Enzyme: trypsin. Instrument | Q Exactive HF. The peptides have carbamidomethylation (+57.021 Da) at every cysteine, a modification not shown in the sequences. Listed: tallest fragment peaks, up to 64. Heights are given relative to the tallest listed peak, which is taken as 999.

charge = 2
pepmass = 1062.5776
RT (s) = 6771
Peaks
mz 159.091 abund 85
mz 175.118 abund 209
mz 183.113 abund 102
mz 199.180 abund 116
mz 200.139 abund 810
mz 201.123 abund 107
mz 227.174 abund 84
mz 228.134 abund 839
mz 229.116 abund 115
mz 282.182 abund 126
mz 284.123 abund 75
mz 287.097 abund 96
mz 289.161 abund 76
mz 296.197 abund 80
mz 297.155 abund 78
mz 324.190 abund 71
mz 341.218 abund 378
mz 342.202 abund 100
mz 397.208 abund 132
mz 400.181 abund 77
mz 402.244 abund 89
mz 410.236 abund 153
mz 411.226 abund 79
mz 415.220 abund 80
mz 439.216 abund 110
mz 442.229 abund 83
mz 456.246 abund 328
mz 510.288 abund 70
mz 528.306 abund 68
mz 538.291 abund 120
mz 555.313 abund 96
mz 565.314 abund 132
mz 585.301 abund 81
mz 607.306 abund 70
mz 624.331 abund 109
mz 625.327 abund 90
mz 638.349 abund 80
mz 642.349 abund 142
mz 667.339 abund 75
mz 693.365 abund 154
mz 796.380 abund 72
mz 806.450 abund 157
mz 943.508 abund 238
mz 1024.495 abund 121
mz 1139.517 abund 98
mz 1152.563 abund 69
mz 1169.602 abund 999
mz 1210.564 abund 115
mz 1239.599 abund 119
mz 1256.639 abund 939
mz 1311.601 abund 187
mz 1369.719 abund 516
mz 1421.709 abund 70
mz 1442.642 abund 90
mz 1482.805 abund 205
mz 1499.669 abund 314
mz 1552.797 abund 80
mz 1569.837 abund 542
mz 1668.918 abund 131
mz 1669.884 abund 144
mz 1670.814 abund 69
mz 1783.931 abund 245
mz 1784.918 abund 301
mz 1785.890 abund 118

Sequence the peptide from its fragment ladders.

The precursor ion (m/z 1062.5776, charge 2+) has a neutral mass of 2123.141 Da.

y series (read from the C-terminus; start 19.018, water plus a proton):
y1 175.118: +156.100 = R
y2 289.161: +114.043 = N
y3 402.244: +113.083 = L/I
y4 565.314: +163.070 = Y
y5 693.365: +128.051 = Q
y6 806.450: +113.085 = L/I
y7 943.508: +137.058 = H
y9 1169.602: +226.094 = a mass that would fit E + P
y10 1256.639: +87.037 = S
y11 1369.719: +113.080 = L/I
y12 1482.805: +113.086 = L/I
y13 1569.837: +87.032 = S
y14 1668.918: +99.081 = V
y15 1783.931: +115.013 = D
Final y -> MH+: 340.22 = an open gap

b ladder (N-terminus first), start = proton (1.007):
b2 228.134: +227.127 = a mass that would fit A + R, or L/I + N, or Q + V
b3 341.218: +113.084 = L/I
b4 456.246: +115.028 = D
b5 555.313: +99.067 = V
b6 642.349: +87.036 = S

From these steps alone: [gap 227.127]LDVSLLS[gap 226.094]HLQYLNR. L stands for leucine or isoleucine, which have the same mass.

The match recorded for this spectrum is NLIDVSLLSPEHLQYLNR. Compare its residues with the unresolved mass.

The gap of 227.127 is NL, calculated 227.127.
The gap of 226.094 is PE, calculated 226.095.
Its calculated mass is 2123.138 Da, and the precursor gives 2123.141.

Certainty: 99%
Labelled peaks:
y9	1169.602
y10	1256.639
b2	228.134
a2	200.139
y13	1569.837
y11	1369.719
b3	341.218
b4	456.246
y15	1783.931
y7	943.508
y1	175.118
y12	1482.805
y6	806.450
y5	693.365
b6	642.349
y4	565.314
y14	1668.918
b5-NH3	538.291
y10-NH3	1239.599
int. LI-CO	199.180
int. ID	229.116
b4-NH3	439.216
b6-H2O	624.331
int. SL	201.123
int. SL-H2O	183.113
int. LID	342.202
b5	555.313
y3	402.244
int. LI	227.174
y9++	585.301
y13-NH3	1552.797
int. IDVS	415.220
y2	289.161
b3-NH3	324.190